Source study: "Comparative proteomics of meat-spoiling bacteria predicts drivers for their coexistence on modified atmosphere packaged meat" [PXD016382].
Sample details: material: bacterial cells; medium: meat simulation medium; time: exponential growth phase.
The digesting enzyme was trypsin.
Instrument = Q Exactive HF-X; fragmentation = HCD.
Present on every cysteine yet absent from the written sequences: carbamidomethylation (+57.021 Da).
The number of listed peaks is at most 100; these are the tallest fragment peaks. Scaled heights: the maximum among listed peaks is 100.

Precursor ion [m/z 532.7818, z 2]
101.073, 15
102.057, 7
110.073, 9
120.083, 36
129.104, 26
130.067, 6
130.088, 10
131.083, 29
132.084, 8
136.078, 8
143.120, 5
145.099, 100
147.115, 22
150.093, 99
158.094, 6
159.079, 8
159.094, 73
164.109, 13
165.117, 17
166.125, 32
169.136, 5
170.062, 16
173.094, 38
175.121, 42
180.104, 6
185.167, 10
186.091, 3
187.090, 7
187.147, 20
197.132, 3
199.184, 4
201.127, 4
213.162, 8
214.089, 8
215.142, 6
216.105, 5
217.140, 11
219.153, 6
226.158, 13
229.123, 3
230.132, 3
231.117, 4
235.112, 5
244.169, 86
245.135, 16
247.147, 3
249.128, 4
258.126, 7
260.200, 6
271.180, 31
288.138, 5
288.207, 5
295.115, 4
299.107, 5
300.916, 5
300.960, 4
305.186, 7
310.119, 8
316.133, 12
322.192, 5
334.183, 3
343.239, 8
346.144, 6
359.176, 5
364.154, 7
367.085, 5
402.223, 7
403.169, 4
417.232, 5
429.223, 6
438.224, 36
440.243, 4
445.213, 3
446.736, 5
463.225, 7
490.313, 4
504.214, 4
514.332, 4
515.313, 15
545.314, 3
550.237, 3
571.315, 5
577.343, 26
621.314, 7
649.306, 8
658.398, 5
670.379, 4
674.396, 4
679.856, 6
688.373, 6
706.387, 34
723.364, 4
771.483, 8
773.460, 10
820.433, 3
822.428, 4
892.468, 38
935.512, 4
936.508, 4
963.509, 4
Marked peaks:
y1 +K: 147.12
y2 +P: 244.17
y3 +V: 343.24
y4 +F: 490.31
y5 +S: 577.34
y6 +E: 706.39
y7 +W: 892.47
y7^2: 446.74
y8 +A: 963.51
b2 +TA: 173.09
b3 +W: 359.18
y1-H2O: 129.10
y1-NH3: 130.09
y2-H2O: 226.16
y6-H2O: 688.37
y7-NH3^2: 438.22
a2: 145.10
internal VP-CO: 169.14
internal VP: 197.13
internal FV-CO: 219.15
internal AW-CO: 230.13
internal SF: 235.11
internal FV: 247.15
internal AW: 258.13
internal WE-CO: 288.14
internal WE: 316.13
internal SFV: 334.18
internal ESF-H2O: 346.14
internal ESF: 364.15
internal WES: 403.17
internal ESFV: 463.23
internal WESF: 550.24
imm(E): 102.06
imm(F): 120.08
imm(W): 159.09
Possible sequences:
#1 TAWESFVPK	high
PTMs: none
Theoretical neutral mass: 1063.5338 Da
Matched intensity: 51%
Species: Carnobacterium maltaromaticum